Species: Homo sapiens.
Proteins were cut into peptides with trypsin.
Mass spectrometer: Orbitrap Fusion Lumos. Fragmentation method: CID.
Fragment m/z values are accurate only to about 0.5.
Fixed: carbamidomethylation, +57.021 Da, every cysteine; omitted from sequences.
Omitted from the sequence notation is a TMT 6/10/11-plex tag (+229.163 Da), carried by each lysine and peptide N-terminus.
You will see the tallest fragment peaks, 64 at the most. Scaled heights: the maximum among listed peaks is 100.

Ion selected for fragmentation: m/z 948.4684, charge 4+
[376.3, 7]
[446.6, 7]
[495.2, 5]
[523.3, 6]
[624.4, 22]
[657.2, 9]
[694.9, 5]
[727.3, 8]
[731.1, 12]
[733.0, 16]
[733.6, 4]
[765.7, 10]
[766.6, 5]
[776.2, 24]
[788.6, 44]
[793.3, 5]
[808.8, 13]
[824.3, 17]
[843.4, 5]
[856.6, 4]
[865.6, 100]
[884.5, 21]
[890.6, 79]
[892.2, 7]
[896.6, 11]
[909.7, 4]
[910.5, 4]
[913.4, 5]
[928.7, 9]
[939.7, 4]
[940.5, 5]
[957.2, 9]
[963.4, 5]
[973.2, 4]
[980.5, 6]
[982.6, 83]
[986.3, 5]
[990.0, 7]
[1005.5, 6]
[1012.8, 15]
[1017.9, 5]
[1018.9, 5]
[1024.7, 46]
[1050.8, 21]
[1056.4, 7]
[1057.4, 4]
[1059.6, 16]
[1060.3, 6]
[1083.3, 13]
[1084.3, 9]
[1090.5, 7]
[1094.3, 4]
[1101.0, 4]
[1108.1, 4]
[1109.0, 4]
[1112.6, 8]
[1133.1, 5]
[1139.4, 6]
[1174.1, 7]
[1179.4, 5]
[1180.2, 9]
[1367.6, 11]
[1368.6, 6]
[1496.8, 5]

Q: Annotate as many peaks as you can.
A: 865.6 is b14-H3PO4(2+), 982.6 is y15(2+), 890.6 is b22-H3PO4(3+), 1024.7 is y7, 788.6 is b12(2+), 776.2 is b19-H3PO4(3+), 624.4 is y3, 884.5 is y13(2+), 824.3 is y5 or b13(2+), 1059.6 is y17-H3PO4(2+), 1012.8 is b16(2+), 1083.3 is y27-H3PO4(3+), 731.1 is b11(2+), 1367.6 is y10, 957.2 is b24-H3PO4(3+), 376.3 is y1, 1368.6 is y10 iso1, 523.3 is y2, 1005.5 is b7, 793.3 is b5, 1496.8 is y11

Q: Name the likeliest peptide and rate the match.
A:
#1 TDSLFVLPSRDDAT[+79.9663]PVRDEPMDAESITFK (0.99)

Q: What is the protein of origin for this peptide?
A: E3 ubiquitin-protein ligase RBBP6 (RBBP6, Q7Z6E9), residues 971 to 999.

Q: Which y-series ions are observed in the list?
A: y1, y2, y3, y7, y10, y11, y13 and y15.

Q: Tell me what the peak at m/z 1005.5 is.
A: The ion b7 accounts for m/z 1005.5: the first 7 residues (TDSLFVL), charge 1+.